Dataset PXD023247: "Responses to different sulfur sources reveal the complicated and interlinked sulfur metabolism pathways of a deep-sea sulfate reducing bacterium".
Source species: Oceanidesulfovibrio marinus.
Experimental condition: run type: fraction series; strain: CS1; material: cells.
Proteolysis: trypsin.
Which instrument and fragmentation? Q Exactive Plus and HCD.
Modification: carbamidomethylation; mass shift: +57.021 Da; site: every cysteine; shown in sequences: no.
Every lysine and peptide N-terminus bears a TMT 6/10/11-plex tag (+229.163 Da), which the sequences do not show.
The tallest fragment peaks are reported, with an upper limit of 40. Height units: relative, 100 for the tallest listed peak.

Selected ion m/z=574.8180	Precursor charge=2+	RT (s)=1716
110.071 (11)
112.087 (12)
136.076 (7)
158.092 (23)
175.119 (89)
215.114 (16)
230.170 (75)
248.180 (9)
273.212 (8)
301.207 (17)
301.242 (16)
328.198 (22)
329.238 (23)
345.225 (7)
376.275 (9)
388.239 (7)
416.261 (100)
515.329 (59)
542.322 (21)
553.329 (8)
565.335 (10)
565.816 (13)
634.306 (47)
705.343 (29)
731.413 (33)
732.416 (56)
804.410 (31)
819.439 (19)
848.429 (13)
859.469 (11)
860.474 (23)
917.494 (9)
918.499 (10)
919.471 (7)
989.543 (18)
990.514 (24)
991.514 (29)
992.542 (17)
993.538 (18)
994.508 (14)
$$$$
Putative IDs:
- ASMDAVLGR	high, 99%
Mods: only the fixed ones
Chemical formula: C45[13C]4H86N13[15N]O15S
Theoretical neutral mass: 1147.6222 Da
Precursor error: -0.7 ppm
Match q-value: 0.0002
Stretches of unproven order: M3-D4
Fragment annotation: imm R-NH3 (112.087); y1-NH3+ (158.092); y1+ (175.119); y2-NH3+ (215.114); intact tag (230.170); a1+ (273.212); b1+ (301.207); y3-NH3+ (328.198); y3+ (345.225); b2+ (388.239); y5+ (515.329); prec-H2O++ (565.816); b4+ (634.306); b5+ (705.343); b6+ (804.410); y8+ (848.429); b7+ (917.494); b7+ isotope (918.499)